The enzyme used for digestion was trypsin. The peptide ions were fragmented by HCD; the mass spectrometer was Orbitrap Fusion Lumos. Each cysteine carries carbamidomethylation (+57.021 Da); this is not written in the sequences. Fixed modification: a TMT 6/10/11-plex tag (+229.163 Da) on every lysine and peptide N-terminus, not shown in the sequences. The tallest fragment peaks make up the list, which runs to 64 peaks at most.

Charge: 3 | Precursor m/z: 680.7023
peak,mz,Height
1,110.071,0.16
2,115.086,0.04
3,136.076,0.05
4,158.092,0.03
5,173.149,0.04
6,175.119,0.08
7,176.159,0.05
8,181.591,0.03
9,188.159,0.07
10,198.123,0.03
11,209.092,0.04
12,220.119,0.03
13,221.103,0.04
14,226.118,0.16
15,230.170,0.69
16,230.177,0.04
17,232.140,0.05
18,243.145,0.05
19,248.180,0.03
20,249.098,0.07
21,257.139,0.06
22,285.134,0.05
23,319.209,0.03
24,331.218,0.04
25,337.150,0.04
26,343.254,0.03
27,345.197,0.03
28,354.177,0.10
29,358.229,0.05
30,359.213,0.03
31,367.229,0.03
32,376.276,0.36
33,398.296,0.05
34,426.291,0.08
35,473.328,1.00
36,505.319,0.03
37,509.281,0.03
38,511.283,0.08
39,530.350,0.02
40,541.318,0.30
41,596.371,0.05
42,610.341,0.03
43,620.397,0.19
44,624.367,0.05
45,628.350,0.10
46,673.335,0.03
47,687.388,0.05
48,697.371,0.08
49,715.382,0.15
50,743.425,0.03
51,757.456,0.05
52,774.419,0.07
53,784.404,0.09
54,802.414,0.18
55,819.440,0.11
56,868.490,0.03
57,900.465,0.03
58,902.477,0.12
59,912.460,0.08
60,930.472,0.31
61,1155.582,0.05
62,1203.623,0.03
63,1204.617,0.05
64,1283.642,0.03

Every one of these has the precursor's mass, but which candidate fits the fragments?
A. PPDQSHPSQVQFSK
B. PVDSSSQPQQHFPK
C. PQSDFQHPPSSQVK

Choose B, PVDSSSQPQQHFPK. Looking at matched b and y ions, we get 1 for A, 12 for B and 1 for C.

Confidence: firm, 99%
Explained peaks:
376.276	y1+
473.328	y2+
620.397	y3+
757.456	y4+
426.291	b2+
541.318	b3+
628.350	b4+
715.382	b5+
802.414	b6+
930.472	b7+
1155.582	b9+
1283.642	b10+
868.490	y5-NH3+
610.341	b4-H2O+
697.371	b5-H2O+
912.460	b7-H2O+
398.296	a2+
687.388	a5+
774.419	a6+
902.477	a7+
198.123	internal QP-CO
226.118	internal QP
257.139	internal HF-CO
285.134	internal HF
354.177	internal QPQ
110.071	imm. H
230.170	tag ion